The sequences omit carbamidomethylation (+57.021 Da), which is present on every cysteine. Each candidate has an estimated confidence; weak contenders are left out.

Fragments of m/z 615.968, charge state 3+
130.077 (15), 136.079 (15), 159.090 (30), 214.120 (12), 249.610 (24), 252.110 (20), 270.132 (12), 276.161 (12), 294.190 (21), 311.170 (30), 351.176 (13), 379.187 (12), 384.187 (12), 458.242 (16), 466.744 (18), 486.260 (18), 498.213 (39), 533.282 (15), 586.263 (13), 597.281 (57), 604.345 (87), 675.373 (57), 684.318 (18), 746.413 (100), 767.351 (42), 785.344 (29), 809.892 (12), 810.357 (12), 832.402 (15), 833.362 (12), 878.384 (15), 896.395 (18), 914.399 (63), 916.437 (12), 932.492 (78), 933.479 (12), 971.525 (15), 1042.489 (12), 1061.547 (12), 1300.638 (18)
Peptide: HNVM(+15.99)VSTEWAAPNVFK, 99%
Modifications: oxidation on M4 | Molecular formula: C83H124N22O24S | Calculated mass: 1844.8880 Da | Backbone bonds with an ion: 11 of 15
Labelled peaks:
  159.090 Imm-W
  214.120 int. NV
  249.610 b4^2
  252.110 b2
  294.190 y2
  311.170 int. PNV
  351.176 b3
  384.187 b7-18^2
  458.242 y8-17^2
  466.744 y8^2
  498.213 b4
  533.282 b5-64
  586.263 b10^2
  597.281 b5
  604.345 y5
  675.373 y6
  684.318 b6
  746.413 y7
  767.351 b7-18
  785.344 b7
  896.395 b8-18
  914.399 b8
  932.492 y8
  1061.547 y9

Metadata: Enzymatic digestion was performed using trypsin.